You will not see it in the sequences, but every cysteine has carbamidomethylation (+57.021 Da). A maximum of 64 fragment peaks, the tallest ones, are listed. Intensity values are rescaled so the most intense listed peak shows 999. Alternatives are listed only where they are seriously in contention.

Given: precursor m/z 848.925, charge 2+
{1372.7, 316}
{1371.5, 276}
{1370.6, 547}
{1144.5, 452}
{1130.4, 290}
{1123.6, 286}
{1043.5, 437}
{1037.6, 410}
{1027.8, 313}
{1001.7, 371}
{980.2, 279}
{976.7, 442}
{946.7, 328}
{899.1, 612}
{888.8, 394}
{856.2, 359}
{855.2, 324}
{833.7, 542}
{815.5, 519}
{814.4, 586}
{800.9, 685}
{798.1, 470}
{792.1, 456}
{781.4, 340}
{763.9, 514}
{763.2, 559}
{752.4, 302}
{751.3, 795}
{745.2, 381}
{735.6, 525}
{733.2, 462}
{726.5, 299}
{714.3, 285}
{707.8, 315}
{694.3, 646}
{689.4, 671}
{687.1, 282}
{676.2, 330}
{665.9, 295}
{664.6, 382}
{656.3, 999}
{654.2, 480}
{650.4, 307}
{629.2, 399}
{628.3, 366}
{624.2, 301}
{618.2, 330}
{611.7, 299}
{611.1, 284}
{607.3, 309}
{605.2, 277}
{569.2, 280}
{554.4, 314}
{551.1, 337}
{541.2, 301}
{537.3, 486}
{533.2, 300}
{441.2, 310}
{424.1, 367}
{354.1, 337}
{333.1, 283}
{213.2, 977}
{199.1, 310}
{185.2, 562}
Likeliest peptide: IVNPETYETLGFGEK 0.99
Chemical formula: C77H117N17O26
Explained intensity: 24%
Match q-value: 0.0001
Taxon: Trichodesmium erythraeum
Peak identities:
{1372.7, 316} (n/a)
{1371.5, 276} (y12 M+1)
{1370.6, 547} (y12)
{1144.5, 452} (y10)
{1130.4, 290} (n/a)
{1123.6, 286} (n/a)
{1043.5, 437} (y9)
{1037.6, 410} (n/a)
{1027.8, 313} (n/a)
{1001.7, 371} (n/a)
{980.2, 279} (n/a)
{976.7, 442} (n/a)
{946.7, 328} (n/a)
{899.1, 612} (n/a)
{888.8, 394} (n/a)
{856.2, 359} (n/a)
{855.2, 324} (n/a)
{833.7, 542} (n/a)
{815.5, 519} (n/a)
{814.4, 586} (n/a)
{800.9, 685} (n/a)
{798.1, 470} (n/a)
{792.1, 456} (n/a)
{781.4, 340} (n/a)
{763.9, 514} (n/a)
{763.2, 559} (n/a)
{752.4, 302} (y7 M+1)
{751.3, 795} (y7)
{745.2, 381} (n/a)
{735.6, 525} (n/a)
{733.2, 462} (n/a)
{726.5, 299} (n/a)
{714.3, 285} (n/a)
{707.8, 315} (n/a)
{694.3, 646} (n/a)
{689.4, 671} (n/a)
{687.1, 282} (n/a)
{676.2, 330} (n/a)
{665.9, 295} (n/a)
{664.6, 382} (n/a)
{656.3, 999} (n/a)
{654.2, 480} (b6)
{650.4, 307} (y6)
{629.2, 399} (n/a)
{628.3, 366} (n/a)
{624.2, 301} (n/a)
{618.2, 330} (n/a)
{611.7, 299} (n/a)
{611.1, 284} (n/a)
{607.3, 309} (n/a)
{605.2, 277} (n/a)
{569.2, 280} (n/a)
{554.4, 314} (n/a)
{551.1, 337} (n/a)
{541.2, 301} (n/a)
{537.3, 486} (y5)
{533.2, 300} (n/a)
{441.2, 310} (n/a)
{424.1, 367} (b4)
{354.1, 337} (n/a)
{333.1, 283} (y3)
{213.2, 977} (b2)
{199.1, 310} (n/a)
{185.2, 562} (a2)

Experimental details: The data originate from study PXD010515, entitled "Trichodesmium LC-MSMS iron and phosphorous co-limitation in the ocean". Material from Trichodesmium erythraeum IMS101 was analysed. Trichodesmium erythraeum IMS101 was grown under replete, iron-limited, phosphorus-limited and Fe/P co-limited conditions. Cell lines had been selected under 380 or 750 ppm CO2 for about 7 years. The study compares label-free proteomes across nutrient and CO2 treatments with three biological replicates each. Sample details: strain: IMS101. The digestion used trypsin. Mass spectrometer: Orbitrap Fusion. MS2 resolution: low (0.5 m/z tolerance).